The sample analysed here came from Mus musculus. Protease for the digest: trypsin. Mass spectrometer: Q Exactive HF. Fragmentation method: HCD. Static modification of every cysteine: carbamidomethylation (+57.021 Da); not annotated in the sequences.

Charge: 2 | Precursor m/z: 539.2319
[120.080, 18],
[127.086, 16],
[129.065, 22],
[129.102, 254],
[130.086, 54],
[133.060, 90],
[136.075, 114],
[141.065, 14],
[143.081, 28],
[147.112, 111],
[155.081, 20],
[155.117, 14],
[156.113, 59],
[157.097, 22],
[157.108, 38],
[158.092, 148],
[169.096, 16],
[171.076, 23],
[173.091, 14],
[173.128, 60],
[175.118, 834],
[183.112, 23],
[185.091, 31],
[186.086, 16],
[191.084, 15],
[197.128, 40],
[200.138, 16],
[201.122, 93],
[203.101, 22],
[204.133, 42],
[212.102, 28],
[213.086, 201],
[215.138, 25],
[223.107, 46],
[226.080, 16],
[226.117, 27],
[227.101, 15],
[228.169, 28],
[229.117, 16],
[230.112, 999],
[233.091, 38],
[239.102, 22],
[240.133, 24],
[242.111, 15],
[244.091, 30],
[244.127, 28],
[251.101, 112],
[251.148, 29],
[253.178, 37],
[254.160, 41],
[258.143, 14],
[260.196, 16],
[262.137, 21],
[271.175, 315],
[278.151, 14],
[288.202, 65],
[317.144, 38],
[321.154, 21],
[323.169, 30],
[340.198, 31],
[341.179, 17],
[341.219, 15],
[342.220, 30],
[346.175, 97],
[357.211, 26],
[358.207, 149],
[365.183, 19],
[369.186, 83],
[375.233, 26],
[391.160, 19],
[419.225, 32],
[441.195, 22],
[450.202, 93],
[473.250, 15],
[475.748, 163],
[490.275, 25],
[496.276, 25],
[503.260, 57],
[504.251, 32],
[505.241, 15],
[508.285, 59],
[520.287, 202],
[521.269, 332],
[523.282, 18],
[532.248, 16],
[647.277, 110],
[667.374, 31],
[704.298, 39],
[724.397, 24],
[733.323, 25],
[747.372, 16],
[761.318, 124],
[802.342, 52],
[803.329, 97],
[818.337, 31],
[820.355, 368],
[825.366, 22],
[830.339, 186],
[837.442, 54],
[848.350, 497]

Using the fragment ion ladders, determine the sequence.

For precursor m/z 539.2319 and charge 2+: neutral mass 1076.449 Da.

y series, C-terminal residue first, counted from water plus a proton (19.018):
y1 133.060: +114.042 = N
y2 230.112: +97.052 = P
y3 317.144: +87.032 = S
Between the last y ion and the whole peptide (MH+): 760.31 = a gap, not read here

Take a proton (1.007) as the start and read the b series from the N-terminus:
b2 254.160: +253.153 = a gap that may be P + R (this step gives no order)
b3 369.186: +115.026 = D
b4 532.248: +163.062 = Y
b5 647.277: +115.029 = D
b6 704.298: +57.021 = G
b7 761.318: +57.020 = G
b8 848.350: +87.032 = S
Taking water and the last b ion from MH+ leaves 211.10 = a gap that may be N + P (this step gives no order)

That gives [253.153 Da]DYDGGSPN; these steps do not settle the rest.

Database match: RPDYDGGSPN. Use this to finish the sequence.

253.153: RP, 253.154 by calculation
The whole peptide comes to 1076.452 Da, against 1076.449 measured.

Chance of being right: 99%
Peak assignments: 230.11: y2; 848.35: b8; 820.36: a8; 213.09: y2-NH3; 830.34: b8-H2O; 761.32: b7; 136.08: imm Y; 647.28: b5; 133.06: y1; 369.19: b3; 254.16: b2; 704.30: b6; 317.14: y3; 504.25: a4; 212.10: y2-H2O; 733.32: a7; 532.25: b4; 242.11: int(GSP)